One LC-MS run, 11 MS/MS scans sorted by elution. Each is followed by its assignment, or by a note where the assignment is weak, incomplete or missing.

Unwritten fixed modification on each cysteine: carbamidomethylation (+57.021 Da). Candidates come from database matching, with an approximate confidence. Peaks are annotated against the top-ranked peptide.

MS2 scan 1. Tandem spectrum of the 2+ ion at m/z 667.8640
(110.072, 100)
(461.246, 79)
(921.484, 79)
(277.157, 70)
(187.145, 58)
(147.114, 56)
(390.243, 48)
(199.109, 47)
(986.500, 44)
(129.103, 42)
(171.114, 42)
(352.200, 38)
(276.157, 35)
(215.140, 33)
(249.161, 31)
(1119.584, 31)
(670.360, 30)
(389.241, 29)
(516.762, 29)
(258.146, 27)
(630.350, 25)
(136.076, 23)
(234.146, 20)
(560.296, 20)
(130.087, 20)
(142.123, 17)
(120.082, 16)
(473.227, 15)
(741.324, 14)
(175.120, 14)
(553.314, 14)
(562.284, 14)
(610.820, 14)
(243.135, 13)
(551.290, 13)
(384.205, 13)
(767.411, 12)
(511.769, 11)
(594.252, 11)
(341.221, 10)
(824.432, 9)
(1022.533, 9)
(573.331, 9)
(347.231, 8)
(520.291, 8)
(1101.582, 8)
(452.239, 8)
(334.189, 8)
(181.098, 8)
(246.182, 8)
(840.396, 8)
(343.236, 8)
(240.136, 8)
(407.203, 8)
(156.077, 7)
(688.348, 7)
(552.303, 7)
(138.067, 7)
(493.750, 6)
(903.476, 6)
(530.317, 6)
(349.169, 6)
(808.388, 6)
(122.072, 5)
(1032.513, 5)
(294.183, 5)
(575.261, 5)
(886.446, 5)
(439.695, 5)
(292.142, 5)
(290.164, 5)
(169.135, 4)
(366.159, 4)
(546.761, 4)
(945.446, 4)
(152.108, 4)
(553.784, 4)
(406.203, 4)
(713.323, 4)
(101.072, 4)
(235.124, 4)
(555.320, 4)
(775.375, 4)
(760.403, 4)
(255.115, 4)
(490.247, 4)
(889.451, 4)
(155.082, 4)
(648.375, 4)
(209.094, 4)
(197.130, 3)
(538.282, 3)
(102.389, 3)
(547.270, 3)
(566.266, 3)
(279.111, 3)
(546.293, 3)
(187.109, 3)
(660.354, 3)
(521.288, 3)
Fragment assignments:
147.11 → y1
234.15 → y2
347.23 → y3
573.33 → y5
630.35 → y6
767.41 → y7
384.21 → y7^2
824.43 → y8
921.48 → y9
461.25 → y9^2
1022.53 → y10
511.77 → y10^2
1119.58 → y11
560.30 → y11^2
610.82 → y12^2
215.14 → b2
129.10 → y1-H2O
130.09 → y1-NH3
555.32 → y5-H2O
903.48 → y9-H2O
452.24 → y9-H2O^2
1101.58 → y11-H2O
551.29 → y11-H2O^2
197.13 → b2-H2O
294.18 → b3-H2O
187.15 → a2
155.08 → int. PG
171.11 → int. TP-CO
181.10 → int. TP-H2O
199.11 → int. TP
243.14 → int. EL
292.14 → int. PGH
490.25 → int. PTPGH
575.26 → int. PGHGPE
110.07 → imm(H)
Putative IDs:
* ITPTPGHGPELSK selected as M+1 - confident
Share of listed intensity explained: 52%
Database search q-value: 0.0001

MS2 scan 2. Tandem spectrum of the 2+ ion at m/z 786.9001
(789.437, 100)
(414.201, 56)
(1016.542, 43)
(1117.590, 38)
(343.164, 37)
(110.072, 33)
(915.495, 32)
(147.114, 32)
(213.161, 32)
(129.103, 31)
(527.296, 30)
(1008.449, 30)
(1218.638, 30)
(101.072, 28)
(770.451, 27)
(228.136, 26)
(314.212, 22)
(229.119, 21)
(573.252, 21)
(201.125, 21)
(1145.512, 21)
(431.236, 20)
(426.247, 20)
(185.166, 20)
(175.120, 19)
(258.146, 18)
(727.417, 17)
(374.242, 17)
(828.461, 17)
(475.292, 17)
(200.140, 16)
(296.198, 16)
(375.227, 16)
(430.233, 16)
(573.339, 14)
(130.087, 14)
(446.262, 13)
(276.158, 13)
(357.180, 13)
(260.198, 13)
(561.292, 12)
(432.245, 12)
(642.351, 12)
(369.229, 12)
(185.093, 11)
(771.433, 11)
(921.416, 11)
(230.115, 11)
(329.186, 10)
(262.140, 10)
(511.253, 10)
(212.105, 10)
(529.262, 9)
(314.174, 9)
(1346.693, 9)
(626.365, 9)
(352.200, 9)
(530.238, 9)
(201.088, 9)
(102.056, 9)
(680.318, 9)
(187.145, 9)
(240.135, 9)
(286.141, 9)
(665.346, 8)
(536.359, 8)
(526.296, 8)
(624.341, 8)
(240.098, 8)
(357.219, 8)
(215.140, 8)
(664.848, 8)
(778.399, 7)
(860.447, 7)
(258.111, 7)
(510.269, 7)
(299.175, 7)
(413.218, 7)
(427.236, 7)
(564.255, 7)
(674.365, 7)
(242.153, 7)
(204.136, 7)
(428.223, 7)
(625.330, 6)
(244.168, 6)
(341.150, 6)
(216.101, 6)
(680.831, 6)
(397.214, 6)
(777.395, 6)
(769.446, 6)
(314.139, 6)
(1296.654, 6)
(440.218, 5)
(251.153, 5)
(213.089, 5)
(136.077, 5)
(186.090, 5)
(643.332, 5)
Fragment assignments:
147.11 → y1
276.16 → y2
375.23 → y3
432.25 → y4
921.42 → y8
1008.45 → y9
1145.51 → y10
573.25 → y10^2
680.32 → y12^2
213.16 → b2
314.21 → b3
1296.65 → b12
129.10 → y1-H2O
130.09 → y1-NH3
258.15 → y2-H2O
357.22 → y3-H2O
564.26 → y10-H2O^2
296.20 → b3-H2O
185.17 → a2
777.40 → precursor-H2O^2
286.14 → int. GVE
352.20 → int. TLH
414.20 → int. QGVE
101.07 → imm(Q)
102.06 → imm(E)
110.07 → imm(H)
Putative IDs:
* VLTLHSSCNQGVEK selected as M+1 - confident
Share of listed intensity explained: 32%
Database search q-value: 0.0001

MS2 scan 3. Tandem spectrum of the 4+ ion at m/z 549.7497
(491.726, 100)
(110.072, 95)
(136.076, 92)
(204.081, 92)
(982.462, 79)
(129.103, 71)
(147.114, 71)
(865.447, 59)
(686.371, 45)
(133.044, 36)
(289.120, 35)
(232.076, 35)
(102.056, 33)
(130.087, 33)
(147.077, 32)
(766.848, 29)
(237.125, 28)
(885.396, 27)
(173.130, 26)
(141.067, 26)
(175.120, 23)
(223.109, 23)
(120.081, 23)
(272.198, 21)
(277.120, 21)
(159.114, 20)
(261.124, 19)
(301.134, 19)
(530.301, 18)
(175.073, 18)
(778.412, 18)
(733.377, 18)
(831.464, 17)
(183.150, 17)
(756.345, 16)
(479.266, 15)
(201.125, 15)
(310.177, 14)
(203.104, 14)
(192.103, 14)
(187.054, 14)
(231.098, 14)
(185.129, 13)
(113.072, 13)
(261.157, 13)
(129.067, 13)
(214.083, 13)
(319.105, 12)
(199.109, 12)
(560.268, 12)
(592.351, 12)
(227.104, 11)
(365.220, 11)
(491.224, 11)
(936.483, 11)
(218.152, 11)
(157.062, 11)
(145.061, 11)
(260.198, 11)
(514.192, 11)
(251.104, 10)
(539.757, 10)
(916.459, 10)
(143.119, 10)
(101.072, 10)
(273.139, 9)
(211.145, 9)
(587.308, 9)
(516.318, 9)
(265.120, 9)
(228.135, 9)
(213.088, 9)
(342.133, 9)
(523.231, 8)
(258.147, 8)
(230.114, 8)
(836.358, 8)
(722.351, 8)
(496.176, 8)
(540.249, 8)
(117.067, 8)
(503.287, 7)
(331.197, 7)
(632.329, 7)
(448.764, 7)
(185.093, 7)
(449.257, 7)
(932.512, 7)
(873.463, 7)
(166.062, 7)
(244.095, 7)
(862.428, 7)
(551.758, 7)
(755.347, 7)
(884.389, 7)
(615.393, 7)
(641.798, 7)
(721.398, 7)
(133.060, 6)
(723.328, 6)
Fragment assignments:
147.11 → y1
310.18 → y2
722.35 → y6
885.40 → y7
982.46 → y8
560.27 → y9^2
641.80 → y10^2
723.33 → y11^2
766.85 → y12^2
175.07 → b2
129.10 → y1-H2O
130.09 → y1-NH3
551.76 → y9-NH3^2
157.06 → b2-H2O
244.10 → b3-H2O
147.08 → a2
258.15 → int. SGI
110.07 → imm(H)
136.08 → imm(Y)
Putative IDs:
* SSSGSSGISYYHPYTSSHYK selected as M+1 - confident
Share of listed intensity explained: 32%
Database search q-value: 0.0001

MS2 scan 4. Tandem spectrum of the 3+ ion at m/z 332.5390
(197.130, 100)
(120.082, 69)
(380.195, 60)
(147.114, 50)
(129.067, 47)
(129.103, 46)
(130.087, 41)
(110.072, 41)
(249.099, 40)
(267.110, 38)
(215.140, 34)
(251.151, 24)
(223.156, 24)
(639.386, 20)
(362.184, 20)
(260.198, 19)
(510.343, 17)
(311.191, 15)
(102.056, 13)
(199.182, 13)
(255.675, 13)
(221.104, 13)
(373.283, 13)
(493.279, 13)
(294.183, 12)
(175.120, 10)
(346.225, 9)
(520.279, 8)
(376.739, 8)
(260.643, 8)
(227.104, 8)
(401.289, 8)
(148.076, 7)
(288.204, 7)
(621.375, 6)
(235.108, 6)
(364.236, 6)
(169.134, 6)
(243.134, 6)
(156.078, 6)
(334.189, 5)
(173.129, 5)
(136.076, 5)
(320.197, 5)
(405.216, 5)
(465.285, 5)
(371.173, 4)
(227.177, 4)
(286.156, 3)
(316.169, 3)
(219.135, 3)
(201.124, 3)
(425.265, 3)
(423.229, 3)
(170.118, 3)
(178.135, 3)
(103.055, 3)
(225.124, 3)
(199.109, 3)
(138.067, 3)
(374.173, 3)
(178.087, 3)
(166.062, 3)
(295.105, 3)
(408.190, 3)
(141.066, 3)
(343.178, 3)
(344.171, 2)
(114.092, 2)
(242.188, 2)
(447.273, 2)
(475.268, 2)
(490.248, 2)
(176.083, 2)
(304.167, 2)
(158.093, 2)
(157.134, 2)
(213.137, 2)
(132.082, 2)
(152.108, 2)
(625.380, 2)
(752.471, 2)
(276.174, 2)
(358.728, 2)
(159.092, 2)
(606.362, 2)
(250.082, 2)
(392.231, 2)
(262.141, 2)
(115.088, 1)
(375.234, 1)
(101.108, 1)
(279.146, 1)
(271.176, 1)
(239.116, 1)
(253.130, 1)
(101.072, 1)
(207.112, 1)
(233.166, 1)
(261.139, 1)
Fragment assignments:
147.11 → y1
260.20 → y2
373.28 → y3
510.34 → y4
255.68 → y4^2
639.39 → y5
320.20 → y5^2
752.47 → y6
376.74 → y6^2
243.13 → b2
129.10 → y1-H2O
130.09 → y1-NH3
242.19 → y2-H2O
621.38 → y5-H2O
311.19 → y5-H2O^2
225.12 → b2-H2O
102.06 → a1
215.14 → a2
362.18 → int. IEH-H2O
364.24 → int. HII
380.20 → int. IEH
493.28 → int. IIEH
101.11 → imm(K)
110.07 → imm(H)
Putative IDs:
* EIIEHIIK selected as M+1 - confident
Share of listed intensity explained: 43%
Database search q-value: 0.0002

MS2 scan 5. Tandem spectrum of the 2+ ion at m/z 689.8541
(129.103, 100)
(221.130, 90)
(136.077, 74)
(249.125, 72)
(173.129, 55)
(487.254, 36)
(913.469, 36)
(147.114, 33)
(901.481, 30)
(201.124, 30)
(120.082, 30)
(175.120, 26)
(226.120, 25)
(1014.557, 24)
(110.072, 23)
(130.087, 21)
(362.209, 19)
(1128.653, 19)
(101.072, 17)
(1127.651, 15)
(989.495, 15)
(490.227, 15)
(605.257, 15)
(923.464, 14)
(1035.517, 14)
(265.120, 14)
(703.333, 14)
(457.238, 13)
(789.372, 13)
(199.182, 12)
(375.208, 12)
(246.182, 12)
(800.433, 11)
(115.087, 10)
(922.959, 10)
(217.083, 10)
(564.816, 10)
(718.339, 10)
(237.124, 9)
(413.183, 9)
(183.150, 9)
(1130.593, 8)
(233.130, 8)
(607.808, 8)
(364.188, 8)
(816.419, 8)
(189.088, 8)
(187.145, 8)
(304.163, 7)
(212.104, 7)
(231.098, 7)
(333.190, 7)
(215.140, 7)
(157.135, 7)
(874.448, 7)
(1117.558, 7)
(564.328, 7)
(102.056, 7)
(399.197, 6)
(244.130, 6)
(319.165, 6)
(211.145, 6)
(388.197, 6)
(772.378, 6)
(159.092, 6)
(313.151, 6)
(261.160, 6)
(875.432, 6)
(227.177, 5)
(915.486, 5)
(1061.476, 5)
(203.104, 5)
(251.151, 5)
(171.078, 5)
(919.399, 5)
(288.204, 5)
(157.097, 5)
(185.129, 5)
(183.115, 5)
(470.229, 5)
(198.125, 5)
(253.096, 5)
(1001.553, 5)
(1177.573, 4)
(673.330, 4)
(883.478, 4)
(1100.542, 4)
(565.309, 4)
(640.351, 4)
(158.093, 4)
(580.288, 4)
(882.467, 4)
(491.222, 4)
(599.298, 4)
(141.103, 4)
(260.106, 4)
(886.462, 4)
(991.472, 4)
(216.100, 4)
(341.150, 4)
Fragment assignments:
147.11 → y1
487.25 → y4
703.33 → y6
816.42 → y7
913.47 → y8
457.24 → y8^2
1177.57 → y10
201.12 → b2
364.19 → b3
129.10 → y1-H2O
130.09 → y1-NH3
470.23 → y4-NH3
580.29 → y10-H2O^2
183.12 → b2-H2O
173.13 → a2
341.15 → int. EPN
102.06 → imm(E)
136.08 → imm(Y)
Putative IDs:
* SIYTPLSEPNEK selected as M+1 - confident
Share of listed intensity explained: 34%
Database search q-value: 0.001

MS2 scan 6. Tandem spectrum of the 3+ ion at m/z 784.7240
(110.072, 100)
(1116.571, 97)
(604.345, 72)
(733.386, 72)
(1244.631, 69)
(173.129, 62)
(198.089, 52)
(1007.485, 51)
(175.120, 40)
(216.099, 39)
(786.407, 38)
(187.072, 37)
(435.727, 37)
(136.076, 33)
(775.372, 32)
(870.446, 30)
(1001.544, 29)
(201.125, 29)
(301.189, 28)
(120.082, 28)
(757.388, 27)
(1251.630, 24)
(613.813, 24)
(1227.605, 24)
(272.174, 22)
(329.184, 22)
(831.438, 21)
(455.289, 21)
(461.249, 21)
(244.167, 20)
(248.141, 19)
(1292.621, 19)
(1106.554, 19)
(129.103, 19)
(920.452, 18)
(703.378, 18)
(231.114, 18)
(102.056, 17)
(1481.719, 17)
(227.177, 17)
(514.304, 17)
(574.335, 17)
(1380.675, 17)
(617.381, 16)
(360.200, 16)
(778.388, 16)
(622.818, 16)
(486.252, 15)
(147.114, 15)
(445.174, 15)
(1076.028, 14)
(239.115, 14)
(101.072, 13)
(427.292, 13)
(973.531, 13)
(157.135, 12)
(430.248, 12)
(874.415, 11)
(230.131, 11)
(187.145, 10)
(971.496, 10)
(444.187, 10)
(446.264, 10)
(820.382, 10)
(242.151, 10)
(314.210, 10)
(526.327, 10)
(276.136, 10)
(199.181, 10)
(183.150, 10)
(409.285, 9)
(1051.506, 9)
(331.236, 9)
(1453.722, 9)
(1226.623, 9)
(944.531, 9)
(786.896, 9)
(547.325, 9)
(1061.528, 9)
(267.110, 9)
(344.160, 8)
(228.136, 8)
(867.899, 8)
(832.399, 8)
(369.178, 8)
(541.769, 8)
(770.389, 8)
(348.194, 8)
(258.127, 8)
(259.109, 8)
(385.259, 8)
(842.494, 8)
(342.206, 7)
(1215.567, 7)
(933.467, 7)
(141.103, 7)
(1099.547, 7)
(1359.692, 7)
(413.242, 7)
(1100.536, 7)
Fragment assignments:
175.12 → y1
547.33 → y5
604.35 → y6
733.39 → y7
870.45 → y8
435.73 → y8^2
971.50 → y9
486.25 → y9^2
1100.54 → y10
1215.57 → y11
867.90 → y16^2
1076.03 → y19^2
201.13 → b2
348.19 → b3
617.38 → b5
842.49 → b8
973.53 → b9
1251.63 → b11
1380.68 → b12
1481.72 → b13
874.42 → b15^2
541.77 → y10-H2O^2
173.13 → a2
1453.72 → a13
778.39 → precursor-H2O^3
228.14 → int. GGL
329.18 → int. GGLT
102.06 → imm(E)
110.07 → imm(H)
120.08 → imm(F)
136.08 → imm(Y)
Putative IDs:
* SIFLRPGAMYDETHEGGLTTR selected as M+1 - confident
Share of listed intensity explained: 38%
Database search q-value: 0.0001

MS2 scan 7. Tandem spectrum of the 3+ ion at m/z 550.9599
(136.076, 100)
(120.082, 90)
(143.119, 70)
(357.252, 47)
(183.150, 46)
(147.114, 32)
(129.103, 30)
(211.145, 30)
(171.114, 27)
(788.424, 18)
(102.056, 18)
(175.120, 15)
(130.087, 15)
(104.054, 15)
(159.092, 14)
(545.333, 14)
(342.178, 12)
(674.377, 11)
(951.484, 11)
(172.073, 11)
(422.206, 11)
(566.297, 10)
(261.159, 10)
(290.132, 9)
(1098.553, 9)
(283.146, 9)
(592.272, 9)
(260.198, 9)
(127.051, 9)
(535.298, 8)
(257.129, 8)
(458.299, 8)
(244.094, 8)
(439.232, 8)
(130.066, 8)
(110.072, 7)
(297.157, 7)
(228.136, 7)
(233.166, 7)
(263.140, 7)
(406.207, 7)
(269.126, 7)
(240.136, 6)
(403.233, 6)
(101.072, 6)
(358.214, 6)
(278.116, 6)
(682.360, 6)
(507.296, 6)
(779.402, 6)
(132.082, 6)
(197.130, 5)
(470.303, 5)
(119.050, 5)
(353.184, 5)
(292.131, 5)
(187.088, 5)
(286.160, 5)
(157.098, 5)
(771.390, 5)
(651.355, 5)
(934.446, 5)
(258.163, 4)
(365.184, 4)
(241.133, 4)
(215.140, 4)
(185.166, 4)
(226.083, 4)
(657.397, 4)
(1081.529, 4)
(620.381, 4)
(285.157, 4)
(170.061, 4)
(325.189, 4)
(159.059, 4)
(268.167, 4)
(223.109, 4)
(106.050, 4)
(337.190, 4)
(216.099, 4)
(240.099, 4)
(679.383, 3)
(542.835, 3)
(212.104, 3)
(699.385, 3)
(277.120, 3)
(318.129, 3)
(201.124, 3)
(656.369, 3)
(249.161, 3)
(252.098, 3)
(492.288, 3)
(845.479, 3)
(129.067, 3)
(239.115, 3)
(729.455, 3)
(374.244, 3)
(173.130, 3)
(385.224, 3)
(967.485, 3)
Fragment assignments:
147.11 → y1
260.20 → y2
357.25 → y3
458.30 → y4
545.33 → y5
674.38 → y6
788.42 → y7
951.48 → y8
1098.55 → y9
171.11 → b2
228.14 → b3
342.18 → b4
439.23 → b5
699.39 → b7
129.10 → y1-H2O
130.09 → y1-NH3
656.37 → y6-H2O
771.39 → y7-NH3
1081.53 → y9-NH3
422.21 → b5-NH3
682.36 → b7-NH3
143.12 → a2
172.07 → int. GN
183.15 → int. PL-CO
211.15 → int. PL
212.10 → int. NP
216.10 → int. NE-CO
226.08 → int. NE-H2O
233.17 → int. LF-CO
244.09 → int. NE
261.16 → int. LF
269.13 → int. GNP
278.12 → int. YN
285.16 → int. LGN
318.13 → int. EST
325.19 → int. NPL
358.21 → int. PLF
102.06 → imm(E)
120.08 → imm(F)
136.08 → imm(Y)
Putative IDs:
* GLGNPLFYNESTPIK selected as M+1 - confident
Share of listed intensity explained: 69%
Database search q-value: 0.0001

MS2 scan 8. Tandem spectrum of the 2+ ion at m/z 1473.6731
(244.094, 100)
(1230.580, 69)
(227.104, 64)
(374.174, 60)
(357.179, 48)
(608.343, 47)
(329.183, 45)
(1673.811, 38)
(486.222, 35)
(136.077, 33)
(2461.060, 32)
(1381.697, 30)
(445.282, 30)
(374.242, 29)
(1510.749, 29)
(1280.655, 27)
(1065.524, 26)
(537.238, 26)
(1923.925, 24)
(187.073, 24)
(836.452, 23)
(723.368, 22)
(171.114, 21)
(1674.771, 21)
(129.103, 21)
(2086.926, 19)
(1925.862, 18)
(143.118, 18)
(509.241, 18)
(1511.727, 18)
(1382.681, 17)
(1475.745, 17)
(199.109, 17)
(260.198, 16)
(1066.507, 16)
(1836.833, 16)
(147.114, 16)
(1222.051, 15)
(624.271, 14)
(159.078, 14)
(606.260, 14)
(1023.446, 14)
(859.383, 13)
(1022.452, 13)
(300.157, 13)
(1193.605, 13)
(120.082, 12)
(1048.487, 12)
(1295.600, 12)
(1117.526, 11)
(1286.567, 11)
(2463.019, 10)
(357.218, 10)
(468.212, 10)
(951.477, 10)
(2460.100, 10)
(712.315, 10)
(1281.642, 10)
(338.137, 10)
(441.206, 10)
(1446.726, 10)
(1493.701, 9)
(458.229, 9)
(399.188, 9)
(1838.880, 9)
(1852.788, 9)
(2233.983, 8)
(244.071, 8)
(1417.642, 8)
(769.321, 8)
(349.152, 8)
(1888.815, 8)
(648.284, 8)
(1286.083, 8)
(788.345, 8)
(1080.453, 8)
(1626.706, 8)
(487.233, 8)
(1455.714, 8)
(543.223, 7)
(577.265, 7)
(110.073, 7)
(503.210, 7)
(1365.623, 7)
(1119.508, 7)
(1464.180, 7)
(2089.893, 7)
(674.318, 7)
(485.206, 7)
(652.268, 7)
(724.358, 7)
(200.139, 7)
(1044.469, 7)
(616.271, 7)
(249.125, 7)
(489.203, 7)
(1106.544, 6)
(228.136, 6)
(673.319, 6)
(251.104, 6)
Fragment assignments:
147.11 → y1
260.20 → y2
374.24 → y3
445.28 → y4
608.34 → y5
723.37 → y6
836.45 → y7
951.48 → y8
1065.52 → y9
1193.61 → y10
1280.66 → y11
1381.70 → y12
1510.75 → y13
1673.81 → y14
1923.93 → y16
1117.53 → y18^2
2460.10 → y20
1230.58 → y20^2
187.07 → b2
244.09 → b3
357.18 → b4
486.22 → b5
712.32 → b7
859.38 → b8
1022.45 → b9
1286.57 → b22^2
129.10 → y1-H2O
357.22 → y3-NH3
1048.49 → y9-NH3
1493.70 → y13-NH3
1222.05 → y20-NH3^2
1286.08 → y21-H2O^2
468.21 → b5-H2O
159.08 → a2
329.18 → a4
458.23 → a5
1464.18 → precursor-H2O^2
143.12 → int. GL-CO
171.11 → int. GL
199.11 → int. EP-CO
200.14 → int. NL-CO
227.10 → int. EP
228.14 → int. NL
251.10 → int. YS
300.16 → int. GLE
349.15 → int. YAN
374.17 → int. PEF
537.24 → int. PEFY
624.27 → int. PEFYS
120.08 → imm(F)
136.08 → imm(Y)
Putative IDs:
* DAGLEPEFYSYYETSKNDLDYANLK selected as M+1 - confident
Share of listed intensity explained: 70%
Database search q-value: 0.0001

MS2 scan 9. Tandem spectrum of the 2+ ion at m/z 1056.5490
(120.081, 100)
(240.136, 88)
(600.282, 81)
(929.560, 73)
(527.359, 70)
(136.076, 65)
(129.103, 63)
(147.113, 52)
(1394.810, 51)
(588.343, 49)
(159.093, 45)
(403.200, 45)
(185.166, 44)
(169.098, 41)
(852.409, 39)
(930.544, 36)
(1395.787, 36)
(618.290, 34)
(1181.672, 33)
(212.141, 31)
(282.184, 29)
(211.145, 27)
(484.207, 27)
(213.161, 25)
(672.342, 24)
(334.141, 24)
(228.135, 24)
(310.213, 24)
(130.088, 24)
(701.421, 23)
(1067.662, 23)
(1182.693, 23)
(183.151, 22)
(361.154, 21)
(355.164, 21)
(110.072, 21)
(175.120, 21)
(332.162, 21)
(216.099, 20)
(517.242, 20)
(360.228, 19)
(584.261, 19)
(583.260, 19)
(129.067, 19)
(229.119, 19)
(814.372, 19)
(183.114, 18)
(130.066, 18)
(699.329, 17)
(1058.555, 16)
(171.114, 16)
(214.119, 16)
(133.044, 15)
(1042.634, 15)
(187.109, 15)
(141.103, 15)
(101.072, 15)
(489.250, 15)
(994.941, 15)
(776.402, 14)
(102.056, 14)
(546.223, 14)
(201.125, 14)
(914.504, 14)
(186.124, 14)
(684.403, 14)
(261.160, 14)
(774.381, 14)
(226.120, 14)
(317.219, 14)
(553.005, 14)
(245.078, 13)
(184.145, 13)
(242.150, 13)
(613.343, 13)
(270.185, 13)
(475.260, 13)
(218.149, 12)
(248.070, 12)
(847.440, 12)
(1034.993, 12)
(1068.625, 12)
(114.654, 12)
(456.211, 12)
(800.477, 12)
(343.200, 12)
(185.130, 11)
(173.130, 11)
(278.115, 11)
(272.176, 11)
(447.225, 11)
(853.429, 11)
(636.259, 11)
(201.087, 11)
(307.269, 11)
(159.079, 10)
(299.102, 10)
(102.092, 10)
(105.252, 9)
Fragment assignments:
147.11 → y1
218.15 → y2
317.22 → y3
527.36 → y5
929.56 → y9
1042.63 → y10
213.16 → b2
129.10 → y1-H2O
130.09 → y1-NH3
201.13 → y2-NH3
185.17 → a2
282.18 → int. IPA
310.21 → int. PIV
332.16 → int. PAY
334.14 → int. FDA
403.20 → int. PAYA
447.23 → int. DAFI
102.06 → imm(E)
120.08 → imm(F)
133.04 → imm(C(cam))
136.08 → imm(Y)
Putative IDs:
* IVESCFDAFIPAYAPIVAK selected as M+1 - likely

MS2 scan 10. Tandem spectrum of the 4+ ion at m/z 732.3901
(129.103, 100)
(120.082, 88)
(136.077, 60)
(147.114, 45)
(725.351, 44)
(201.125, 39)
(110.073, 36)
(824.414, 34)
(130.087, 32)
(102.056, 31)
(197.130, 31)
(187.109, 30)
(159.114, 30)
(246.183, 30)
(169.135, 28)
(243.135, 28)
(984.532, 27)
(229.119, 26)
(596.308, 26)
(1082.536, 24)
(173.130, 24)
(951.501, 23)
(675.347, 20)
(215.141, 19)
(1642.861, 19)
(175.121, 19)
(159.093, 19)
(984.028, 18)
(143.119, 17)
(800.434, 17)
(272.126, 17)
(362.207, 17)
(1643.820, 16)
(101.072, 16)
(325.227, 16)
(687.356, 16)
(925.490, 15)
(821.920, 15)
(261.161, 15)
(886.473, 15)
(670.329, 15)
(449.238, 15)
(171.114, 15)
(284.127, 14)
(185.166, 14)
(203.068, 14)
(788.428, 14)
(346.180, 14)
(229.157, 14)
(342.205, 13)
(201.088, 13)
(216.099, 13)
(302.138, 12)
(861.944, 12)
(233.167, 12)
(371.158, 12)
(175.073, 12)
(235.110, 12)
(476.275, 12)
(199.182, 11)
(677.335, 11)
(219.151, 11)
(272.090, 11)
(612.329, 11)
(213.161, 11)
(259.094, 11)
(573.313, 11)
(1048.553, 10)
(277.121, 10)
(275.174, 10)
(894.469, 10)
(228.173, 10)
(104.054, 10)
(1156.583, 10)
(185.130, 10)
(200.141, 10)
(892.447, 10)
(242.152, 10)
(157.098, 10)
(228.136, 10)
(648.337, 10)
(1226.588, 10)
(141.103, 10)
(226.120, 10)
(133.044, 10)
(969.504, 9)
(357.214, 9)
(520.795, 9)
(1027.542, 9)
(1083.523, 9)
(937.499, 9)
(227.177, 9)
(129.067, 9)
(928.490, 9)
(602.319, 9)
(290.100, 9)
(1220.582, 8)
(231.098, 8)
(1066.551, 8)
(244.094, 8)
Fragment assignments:
147.11 → y1
246.18 → y2
476.28 → y4
969.50 → y8
821.92 → y14^2
984.03 → y17^2
1048.55 → y18^2
187.11 → b2
302.14 → b3
129.10 → y1-H2O
130.09 → y1-NH3
228.17 → y2-H2O
229.16 → y2-NH3
357.21 → y3-H2O
951.50 → y8-H2O
1082.54 → y9-H2O
1083.52 → y9-NH3
284.13 → b3-H2O
371.16 → b4-H2O
159.11 → a2
272.09 → int. SDS-H2O
290.10 → int. SDS
325.23 → int. PVK
342.21 → int. DLL
101.07 → imm(Q)
102.06 → imm(E)
104.05 → imm(M)
110.07 → imm(H)
120.08 → imm(F)
984.53 → y17^2 isotope
Putative IDs:
* VSDSVDLLEPVKPFVAQMHNELTEVK selected as M+2 - probable
Share of listed intensity explained: 40%
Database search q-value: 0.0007

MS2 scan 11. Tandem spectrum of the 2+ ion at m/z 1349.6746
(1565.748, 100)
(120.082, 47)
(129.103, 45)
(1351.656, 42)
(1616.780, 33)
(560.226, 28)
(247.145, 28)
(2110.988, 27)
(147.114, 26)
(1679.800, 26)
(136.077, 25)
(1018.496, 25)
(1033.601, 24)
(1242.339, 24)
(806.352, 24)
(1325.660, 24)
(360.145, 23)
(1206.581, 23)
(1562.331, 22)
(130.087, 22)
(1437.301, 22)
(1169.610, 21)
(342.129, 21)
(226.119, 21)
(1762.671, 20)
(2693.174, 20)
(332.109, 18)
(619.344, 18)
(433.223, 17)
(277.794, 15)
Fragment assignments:
147.11 → y1
1206.58 → y11
1565.75 → y14
247.15 → b2
806.35 → b7
1018.50 → b9
129.10 → y1-H2O
130.09 → y1-NH3
332.11 → int. DTD
120.08 → imm(F)
Putative IDs:
* FVLDTDDIVIPFDGESNLSEEITK selected as M+2 - probable
Share of listed intensity explained: 43%
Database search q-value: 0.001

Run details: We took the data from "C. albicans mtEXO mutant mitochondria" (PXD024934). The sample originates from Candida albicans. The sample: material: isolated mitochondria; extract: FASP trypsin digest. Digestion was done with trypsin. Recorded with HCD fragmentation (instrument: LTQ Orbitrap Elite).